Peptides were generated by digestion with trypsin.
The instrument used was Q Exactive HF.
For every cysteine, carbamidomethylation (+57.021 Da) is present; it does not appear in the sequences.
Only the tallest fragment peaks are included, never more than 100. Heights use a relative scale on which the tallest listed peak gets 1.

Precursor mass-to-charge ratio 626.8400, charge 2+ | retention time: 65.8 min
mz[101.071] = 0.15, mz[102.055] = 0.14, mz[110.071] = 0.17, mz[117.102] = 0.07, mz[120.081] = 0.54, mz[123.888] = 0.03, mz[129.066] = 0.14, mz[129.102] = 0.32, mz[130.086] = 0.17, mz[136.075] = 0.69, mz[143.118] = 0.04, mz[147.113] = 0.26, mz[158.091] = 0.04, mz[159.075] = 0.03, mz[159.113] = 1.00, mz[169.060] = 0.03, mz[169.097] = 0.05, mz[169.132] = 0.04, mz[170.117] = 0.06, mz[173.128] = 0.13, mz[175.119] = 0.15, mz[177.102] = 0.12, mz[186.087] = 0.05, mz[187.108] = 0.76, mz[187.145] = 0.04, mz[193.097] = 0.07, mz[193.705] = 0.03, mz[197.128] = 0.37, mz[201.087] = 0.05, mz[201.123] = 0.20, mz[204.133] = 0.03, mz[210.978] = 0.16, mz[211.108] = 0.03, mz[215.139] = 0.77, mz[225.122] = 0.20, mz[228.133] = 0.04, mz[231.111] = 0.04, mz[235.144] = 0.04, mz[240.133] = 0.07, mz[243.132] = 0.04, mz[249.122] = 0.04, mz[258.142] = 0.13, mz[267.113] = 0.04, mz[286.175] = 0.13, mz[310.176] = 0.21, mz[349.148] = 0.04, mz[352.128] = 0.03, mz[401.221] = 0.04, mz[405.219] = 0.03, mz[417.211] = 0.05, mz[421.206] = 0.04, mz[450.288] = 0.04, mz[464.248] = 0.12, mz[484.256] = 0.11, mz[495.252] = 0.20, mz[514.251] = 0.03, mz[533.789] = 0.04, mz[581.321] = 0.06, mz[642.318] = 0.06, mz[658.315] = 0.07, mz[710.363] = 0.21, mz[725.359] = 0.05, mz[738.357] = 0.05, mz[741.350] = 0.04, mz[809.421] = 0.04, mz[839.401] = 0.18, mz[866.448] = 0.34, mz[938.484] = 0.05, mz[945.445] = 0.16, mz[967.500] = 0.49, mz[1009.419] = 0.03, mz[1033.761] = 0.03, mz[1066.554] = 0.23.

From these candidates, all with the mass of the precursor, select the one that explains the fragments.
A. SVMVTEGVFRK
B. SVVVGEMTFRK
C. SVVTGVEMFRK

Pick C, SVVTGVEMFRK.

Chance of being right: 0.99
Ion assignments: imm. E at 102.055 | imm. F at 120.081 | y1-H2O at 129.102 | y1-NH3 at 130.086 | y1 at 147.113 | int TG at 159.075 | a2 at 159.113 | b2-H2O at 169.097 | int VT-CO at 173.128 | b2 at 187.108 | int VT at 201.123 | int VTG-H2O at 240.133 | int VTG at 258.142 | b3 at 286.175 | y6^2+ at 405.219 | y3 at 450.288 | y8^2+ at 484.256 | y9^2+ at 533.789 | y4 at 581.321 | y5 at 710.363 | y6 at 809.421 | y7 at 866.448 | y8 at 967.500 | y9 at 1066.554